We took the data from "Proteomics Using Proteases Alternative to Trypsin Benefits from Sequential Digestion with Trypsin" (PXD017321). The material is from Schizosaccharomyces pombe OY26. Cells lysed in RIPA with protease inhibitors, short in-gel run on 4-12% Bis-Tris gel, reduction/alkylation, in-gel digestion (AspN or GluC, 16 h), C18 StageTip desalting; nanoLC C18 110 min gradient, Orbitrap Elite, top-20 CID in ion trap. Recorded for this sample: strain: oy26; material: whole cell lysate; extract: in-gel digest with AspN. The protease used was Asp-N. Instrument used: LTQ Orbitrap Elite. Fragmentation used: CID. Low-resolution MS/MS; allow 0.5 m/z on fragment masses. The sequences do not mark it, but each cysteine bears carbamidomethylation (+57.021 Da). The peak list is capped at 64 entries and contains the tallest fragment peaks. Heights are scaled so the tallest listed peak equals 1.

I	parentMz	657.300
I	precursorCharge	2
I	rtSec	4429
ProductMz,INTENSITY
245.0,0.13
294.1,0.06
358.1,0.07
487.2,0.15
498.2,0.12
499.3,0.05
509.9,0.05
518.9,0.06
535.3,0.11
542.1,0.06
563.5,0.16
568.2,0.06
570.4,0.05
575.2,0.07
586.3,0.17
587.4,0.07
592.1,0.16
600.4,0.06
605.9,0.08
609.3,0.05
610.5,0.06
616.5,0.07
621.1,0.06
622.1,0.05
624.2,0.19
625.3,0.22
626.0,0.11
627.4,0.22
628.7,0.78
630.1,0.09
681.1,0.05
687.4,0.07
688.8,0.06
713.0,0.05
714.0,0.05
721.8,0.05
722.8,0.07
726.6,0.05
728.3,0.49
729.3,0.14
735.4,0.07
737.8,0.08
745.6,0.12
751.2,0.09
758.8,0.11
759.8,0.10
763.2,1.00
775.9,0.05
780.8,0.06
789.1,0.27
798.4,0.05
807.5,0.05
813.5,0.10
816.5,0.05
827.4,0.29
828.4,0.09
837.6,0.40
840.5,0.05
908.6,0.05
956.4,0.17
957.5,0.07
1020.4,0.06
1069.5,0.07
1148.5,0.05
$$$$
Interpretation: DELEVTEGM[Oxidation]KF
How sure: 0.99
Formula: C56H88N12O22S | Share of listed intensity explained: 35% | Cleavages seen: 8 of 10 | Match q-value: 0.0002 | Order taken from the database: D1-E2, G8-M9
Fragment matches: 245.0 b2, 294.1 y2, 358.1 b3, 487.2 b4, 498.2 y4, 499.3 y4+i, 535.3 y9(2+), 568.2 b5-H2O, 586.3 b5, 587.4 b5+i, 609.3 y5-H2O, 627.4 y5, 687.4 b6, 728.3 y6, 729.3 y6+i, 798.4 b7-H2O, 816.5 b7, 827.4 y7, 828.4 y7+i, 956.4 y8, 957.5 y8+i, 1020.4 b9, 1069.5 y9, 1148.5 b10